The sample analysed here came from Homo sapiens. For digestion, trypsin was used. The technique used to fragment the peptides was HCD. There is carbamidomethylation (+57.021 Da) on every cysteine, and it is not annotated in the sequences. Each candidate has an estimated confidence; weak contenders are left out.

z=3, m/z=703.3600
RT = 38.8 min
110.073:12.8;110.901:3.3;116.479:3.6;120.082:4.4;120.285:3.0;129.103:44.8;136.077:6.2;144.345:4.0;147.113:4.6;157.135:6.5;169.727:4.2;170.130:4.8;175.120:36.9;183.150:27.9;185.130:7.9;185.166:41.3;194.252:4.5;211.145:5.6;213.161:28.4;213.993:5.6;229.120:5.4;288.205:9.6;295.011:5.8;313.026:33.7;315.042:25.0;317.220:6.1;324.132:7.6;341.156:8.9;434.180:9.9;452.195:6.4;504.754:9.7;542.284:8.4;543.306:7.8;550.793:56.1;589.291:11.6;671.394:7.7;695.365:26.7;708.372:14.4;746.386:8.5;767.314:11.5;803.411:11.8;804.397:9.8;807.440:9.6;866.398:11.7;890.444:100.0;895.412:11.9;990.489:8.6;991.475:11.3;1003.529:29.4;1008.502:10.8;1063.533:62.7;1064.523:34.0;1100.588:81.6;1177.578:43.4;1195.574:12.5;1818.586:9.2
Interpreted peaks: 175.12 = y1+, 288.21 = y2+, 746.39 = y6+, 803.41 = y7+, 890.44 = y8+, 1003.53 = y9+, 1100.59 = y10+, 550.79 = y10++, 671.39 = y12++, 324.13 = b3+, 452.20 = b4+, 767.31 = b6+, 895.41 = b7+, 1008.50 = b8+, 504.75 = b8++, 542.28 = y10-NH3++, 434.18 = b4-H2O+, 990.49 = b8-H2O+, 991.48 = b8-NH3+, 183.15 = int. IP-CO, 211.15 = int. IP, 110.07 = H immonium
Sequence: EGHQWEKIPLSGSNQEIR (very high, 99%)
Modified residues: none
Monoisotopic mass: 2107.0447 Da
Precursor error: +6.4 ppm
Intensity explained: 48%
Cleavages seen: 11 of 17
Source protein: Ermin (ERMN, Q8TAM6)
Protein's organism: Homo sapiens
Residues the ladder does not order: E1-H3, W5-E6, S13-E16